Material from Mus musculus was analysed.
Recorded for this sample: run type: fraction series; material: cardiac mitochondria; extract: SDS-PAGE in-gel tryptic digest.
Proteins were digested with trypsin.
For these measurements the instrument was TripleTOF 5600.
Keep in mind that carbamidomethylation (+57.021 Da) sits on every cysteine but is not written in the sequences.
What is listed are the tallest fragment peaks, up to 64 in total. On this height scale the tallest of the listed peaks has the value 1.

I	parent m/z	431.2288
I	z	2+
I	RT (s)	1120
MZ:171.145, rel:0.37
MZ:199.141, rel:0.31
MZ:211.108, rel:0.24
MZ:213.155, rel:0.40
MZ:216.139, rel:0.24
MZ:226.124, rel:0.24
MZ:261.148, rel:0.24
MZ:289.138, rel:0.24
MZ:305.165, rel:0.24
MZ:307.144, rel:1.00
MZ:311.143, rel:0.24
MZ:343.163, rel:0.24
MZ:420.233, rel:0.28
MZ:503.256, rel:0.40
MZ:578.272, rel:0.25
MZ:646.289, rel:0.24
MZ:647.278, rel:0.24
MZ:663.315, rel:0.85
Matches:
#1 VVQDLCK [very likely]
Theoretical neutral mass: 860.4426 Da
Organism: Mus musculus
Measured neutral mass: 860.443 Da
Residues whose order the peaks leave open: Q3-D4, C6-K7
What each peak is: 199.141 -> b2; 307.144 -> y2; 343.163 -> internal VQD; 420.233 -> y3; 646.289 -> y5-NH3; 663.315 -> y5